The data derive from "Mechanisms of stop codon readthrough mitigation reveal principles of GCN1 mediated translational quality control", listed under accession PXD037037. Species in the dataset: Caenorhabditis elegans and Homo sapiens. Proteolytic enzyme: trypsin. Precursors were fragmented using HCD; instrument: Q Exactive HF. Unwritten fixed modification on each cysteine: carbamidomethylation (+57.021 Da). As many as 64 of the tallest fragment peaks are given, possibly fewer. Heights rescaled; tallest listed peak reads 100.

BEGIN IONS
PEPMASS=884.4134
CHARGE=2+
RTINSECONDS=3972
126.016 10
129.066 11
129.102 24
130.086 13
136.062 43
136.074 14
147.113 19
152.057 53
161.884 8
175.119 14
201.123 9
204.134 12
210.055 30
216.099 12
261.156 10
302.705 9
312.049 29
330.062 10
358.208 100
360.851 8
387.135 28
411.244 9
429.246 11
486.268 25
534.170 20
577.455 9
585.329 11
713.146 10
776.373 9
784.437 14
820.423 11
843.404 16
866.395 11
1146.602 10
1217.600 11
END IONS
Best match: QQM[Oxidation]M[Oxidation]AGSFAGAAVGAPGGK (confidence 0.99)
PTMs: oxidation on M3 and oxidation on M4 | Chemical formula: C73H118N22O25S2 | Theoretical neutral mass: 1766.8080 Da | Precursor mass error: +2.4 ppm | Explained intensity: 50% | Stretches of unproven order: Q1-A5, G6-A9, G10-A12
Peak identities: 129.066 = int. AG, 129.102 = y1-H2O+, 130.086 = y1-NH3+, 147.113 = y1+, 204.134 = y2+, 216.099 = int. AGS, 261.156 = y3+, 358.208 = y4+, 387.135 = b3-NH3+, 429.246 = y5+, 486.268 = y6+, 534.170 = b4-NH3+, 585.329 = y7+, 784.437 = y10+, 1146.602 = y14+